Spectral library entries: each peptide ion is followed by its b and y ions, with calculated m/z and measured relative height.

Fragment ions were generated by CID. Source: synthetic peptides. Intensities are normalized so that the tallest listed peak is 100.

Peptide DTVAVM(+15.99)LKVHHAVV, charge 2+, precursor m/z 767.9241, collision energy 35
316.150	2	b3
387.187	6	b4
395.240	1	y7++
425.251	5	y4
451.782	2	y8++
486.256	4	b5
487.273	1	b9++
562.310	7	y5
574.834	6	y10++
610.353	9	y11++
624.332	13	b11++
633.291	12	b6
659.887	53	y12++
661.378	14	y6
709.385	100	b13++
710.411	14	y13++
746.375	15	b7
789.473	5	y7
874.470	1	b8
902.557	4	y8
973.539	4	b9
1049.592	9	y9
1110.598	8	b10
1148.661	4	y10
1219.698	1	y11
1247.656	2	b11

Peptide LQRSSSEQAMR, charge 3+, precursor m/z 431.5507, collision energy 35
175.119	18	y1
189.102	2	y3++
199.629	3	b3++
242.150	11	b2
243.145	3	b4++
253.131	8	y4++
286.661	5	b5++
306.159	34	y2
317.652	3	y5++
330.177	8	b6++
361.169	6	y6++
377.197	99	y3
394.698	38	b7++
398.251	10	b3
404.685	6	y7++
448.201	2	y8++
458.728	56	b8++
485.283	11	b4
494.246	15	b9++
505.255	100	y4
526.251	66	y9++
559.767	5	b10++
572.315	20	b5
590.280	38	y10++
634.298	14	y5
659.347	18	b6
721.330	7	y6
788.390	16	b7

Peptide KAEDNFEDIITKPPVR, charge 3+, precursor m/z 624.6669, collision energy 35
200.139	1	b2
234.650	3	y4++
298.698	2	y5++
329.182	2	b3
349.221	5	y6++
371.240	3	y3
405.763	8	y7++
444.209	9	b4
462.305	26	y8++
468.293	100	y4
475.199	5	b8++
519.819	8	y9++
531.741	3	b9++
558.252	2	b5
584.340	3	y10++
588.283	2	b10++
596.388	20	y5
638.806	5	b11++
657.874	4	y11++
697.436	50	y6
705.320	4	b6
714.896	30	y12++
751.380	1	b13++
772.409	12	y13++
810.520	16	y7
834.363	4	b7
836.931	26	y14++
849.441	7	b15++
872.449	60	y15++
923.604	2	y8
949.390	31	b8
1038.631	2	y9
1062.474	20	b9
1175.558	14	b10
1276.606	8	b11